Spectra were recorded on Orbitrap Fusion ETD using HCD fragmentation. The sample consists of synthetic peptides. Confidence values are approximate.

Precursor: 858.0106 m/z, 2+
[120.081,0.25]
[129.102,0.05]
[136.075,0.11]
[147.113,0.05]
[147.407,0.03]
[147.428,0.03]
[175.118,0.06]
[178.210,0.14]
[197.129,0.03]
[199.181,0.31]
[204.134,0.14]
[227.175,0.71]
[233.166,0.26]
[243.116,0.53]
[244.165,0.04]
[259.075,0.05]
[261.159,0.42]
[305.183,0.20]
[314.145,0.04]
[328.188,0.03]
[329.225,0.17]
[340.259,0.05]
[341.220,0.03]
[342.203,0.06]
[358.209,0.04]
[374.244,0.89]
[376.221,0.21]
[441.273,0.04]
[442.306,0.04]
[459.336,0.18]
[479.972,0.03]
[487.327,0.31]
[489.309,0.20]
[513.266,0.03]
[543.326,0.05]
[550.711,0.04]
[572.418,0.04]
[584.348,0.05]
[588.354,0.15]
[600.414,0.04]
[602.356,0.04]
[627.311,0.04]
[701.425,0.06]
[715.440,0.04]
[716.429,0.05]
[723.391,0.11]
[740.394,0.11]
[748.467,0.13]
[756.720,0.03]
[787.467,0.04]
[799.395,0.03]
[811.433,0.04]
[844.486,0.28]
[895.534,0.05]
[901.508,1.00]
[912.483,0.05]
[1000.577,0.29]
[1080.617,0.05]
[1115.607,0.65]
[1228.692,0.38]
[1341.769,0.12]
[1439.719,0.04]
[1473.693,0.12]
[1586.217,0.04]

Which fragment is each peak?
Imm-F 120.081; y1-H2O 129.102; y1 147.113; a2 199.181; y2 204.134; b2 227.175; LF-CO internal 233.166; LF internal 261.159; y3 305.183; GGAQ internal 314.145; LDV internal 328.188; QVL internal 341.220; LLD internal 342.203; y4-H2O 358.209; b3 374.244; y4 376.221; LLDV internal 441.273; a4 459.336; b4 487.327; y5 489.309; a5 572.418; b5 600.414; b6 715.440; y7 716.429; y8 787.467; y9 844.486; y10 901.508; y11 1000.577; y12 1115.607; y13 1228.692; y14 1341.769

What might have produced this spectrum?
#1 ILFLLDVGGAQVLATGK (0.99)

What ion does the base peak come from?
That peak, m/z 901.508, is y10: the last 10 residues (GGAQVLATGK), charge 1+.

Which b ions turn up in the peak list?
b2, b3, b4, b5 and b6.

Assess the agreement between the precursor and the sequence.
The expected m/z is 858.0087, making the error +2.2 ppm.